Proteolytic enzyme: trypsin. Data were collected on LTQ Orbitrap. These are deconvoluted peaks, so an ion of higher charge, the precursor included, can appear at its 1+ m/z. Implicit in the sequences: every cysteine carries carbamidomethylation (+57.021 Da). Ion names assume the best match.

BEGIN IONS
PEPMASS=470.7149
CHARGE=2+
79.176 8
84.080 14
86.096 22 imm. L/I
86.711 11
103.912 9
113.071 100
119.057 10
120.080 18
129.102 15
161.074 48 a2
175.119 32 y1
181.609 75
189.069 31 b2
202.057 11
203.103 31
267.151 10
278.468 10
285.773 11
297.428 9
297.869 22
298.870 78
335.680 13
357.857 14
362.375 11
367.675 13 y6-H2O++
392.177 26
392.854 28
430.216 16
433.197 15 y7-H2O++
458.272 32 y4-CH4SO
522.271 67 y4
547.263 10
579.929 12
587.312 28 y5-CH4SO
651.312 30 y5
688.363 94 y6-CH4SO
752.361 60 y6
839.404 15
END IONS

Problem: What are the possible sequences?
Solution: GMTESIM[Oxidation]R (prob. 0.98)